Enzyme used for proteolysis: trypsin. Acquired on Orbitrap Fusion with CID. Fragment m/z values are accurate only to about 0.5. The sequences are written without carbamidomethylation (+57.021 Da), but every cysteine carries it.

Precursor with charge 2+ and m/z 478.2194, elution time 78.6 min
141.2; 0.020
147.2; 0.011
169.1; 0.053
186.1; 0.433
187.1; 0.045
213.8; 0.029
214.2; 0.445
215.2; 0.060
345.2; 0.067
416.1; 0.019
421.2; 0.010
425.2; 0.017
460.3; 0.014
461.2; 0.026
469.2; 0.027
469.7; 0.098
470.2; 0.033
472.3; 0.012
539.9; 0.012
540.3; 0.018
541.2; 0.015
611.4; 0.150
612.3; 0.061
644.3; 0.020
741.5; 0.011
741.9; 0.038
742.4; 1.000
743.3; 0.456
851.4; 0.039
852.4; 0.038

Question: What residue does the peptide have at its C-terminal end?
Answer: Lysine [K].

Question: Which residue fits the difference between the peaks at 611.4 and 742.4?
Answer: The interval measures 131.0 and matches methionine (M), residue mass 131.0.

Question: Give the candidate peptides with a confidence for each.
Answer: NVMADFMK
Conf.: firm

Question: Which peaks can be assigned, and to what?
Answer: y6 at 742.4, y6 M+1 at 743.3, b2 at 214.2, a2 at 186.1, y5 at 611.4, b3 at 345.2, y5 M+1 at 612.3, precursor-H2O++ at 469.2, y1 at 147.2

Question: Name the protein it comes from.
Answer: magnesium chelatase (AB1Y20_016567, A0AB34ICV3), residues 207 to 214.

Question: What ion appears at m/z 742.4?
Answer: The ion y6 gives the peak at m/z 742.4; it corresponds to the last 6 residues (MADFMK), charge 1+.